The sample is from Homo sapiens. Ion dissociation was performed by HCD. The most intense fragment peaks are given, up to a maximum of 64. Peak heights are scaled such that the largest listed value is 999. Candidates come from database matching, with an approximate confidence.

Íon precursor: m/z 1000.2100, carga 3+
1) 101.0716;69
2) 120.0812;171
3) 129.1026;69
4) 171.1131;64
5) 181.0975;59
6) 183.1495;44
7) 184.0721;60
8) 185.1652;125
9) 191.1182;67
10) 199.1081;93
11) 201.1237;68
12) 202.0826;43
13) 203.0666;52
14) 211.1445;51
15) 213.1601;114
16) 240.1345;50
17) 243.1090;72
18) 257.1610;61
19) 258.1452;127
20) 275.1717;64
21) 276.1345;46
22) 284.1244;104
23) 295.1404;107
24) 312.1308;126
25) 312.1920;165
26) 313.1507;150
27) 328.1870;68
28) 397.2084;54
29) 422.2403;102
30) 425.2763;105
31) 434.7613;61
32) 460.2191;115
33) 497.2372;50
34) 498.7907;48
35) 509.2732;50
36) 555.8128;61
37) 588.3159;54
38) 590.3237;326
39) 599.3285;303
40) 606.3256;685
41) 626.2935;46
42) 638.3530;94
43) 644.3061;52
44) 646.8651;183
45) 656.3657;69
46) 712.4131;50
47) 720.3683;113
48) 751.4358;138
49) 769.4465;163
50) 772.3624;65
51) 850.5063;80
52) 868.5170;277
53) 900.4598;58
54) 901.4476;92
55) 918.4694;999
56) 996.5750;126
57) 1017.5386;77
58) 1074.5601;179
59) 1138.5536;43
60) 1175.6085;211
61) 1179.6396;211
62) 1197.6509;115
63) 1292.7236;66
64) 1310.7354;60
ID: TPLLGSSLVQNSILVDSVTGVPTNPSFQK
Conf.: confident, 98%
Modifications: none | Calculated mass: 2997.6023 Da | Precursor error: +2.0 ppm | Taxon: Homo sapiens | Precursor neutral mass: 2997.608 Da
Peak identities: 101.07 imm Q | 120.08 imm F | 129.10 y1-H2O | 171.11 a2 | 181.10 b2-H2O | 183.15 int PL-CO | 184.07 int NS-H2O | 185.17 int LV-CO | 199.11 b2 | 201.12 int SL | 202.08 int NS | 203.07 int DS | 211.14 int PL | 213.16 int LV | 243.11 int QN | 257.16 y2-H2O | 258.15 y2-NH3 | 275.17 y2 | 276.13 int FQ | 295.14 int PTN-H2O | 312.19 b3 | 313.15 int PTN | 328.19 int LVD | 422.24 y3 | 425.28 b4 | 460.22 int PSFQ | 497.24 int PTNPS | 509.27 y4 | 606.33 y5 | 638.35 b7-H2O | 644.31 int PTNPSF | 656.37 b7 | 720.37 y6 | 751.44 b8-H2O | 769.45 b8 | 850.51 b9-H2O | 868.52 b9 | 900.46 y8-H2O | 901.45 y8-NH3 | 918.47 y8 | 996.58 b10 | 1017.54 y9 | 1074.56 y10 | 1175.61 y11 | 1179.64 b12-H2O | 1197.65 b12 | 1292.72 b13-H2O | 1310.74 b13